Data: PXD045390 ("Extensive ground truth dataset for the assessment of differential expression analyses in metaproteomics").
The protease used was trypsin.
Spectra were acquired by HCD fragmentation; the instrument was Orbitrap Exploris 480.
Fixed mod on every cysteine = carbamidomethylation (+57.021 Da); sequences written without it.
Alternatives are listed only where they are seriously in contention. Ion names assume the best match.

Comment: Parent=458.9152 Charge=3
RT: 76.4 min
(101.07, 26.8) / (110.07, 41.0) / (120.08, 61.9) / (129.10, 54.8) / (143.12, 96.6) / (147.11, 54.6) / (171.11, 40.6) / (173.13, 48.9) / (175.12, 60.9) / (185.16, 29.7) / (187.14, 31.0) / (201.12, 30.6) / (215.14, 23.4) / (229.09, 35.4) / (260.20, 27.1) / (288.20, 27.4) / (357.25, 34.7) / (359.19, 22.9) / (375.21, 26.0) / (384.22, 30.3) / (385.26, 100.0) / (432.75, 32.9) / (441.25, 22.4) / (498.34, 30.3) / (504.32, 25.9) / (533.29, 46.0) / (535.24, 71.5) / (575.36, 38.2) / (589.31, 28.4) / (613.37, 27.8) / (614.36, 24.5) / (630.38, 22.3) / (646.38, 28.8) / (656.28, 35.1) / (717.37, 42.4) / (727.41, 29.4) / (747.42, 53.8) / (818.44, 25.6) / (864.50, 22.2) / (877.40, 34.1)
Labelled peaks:
y1 +R 175.12
y2 +I 288.20
y3 +P 385.26
y4 +L 498.34
y5 +D 613.37
y6 +N 727.41
b3 +RFA 375.21
b4 +C 535.24
b7 +IND 877.40
imm(F) 120.08
Best hit: RFACINDLPIR [99%]
Modified residues: only the fixed ones
Elemental formula: C60H99N19O16S
Error: -0.0 ppm
Matched intensity: 30%
Neutral mass: 1373.724 Da
Stretches of unproven order: R1-A3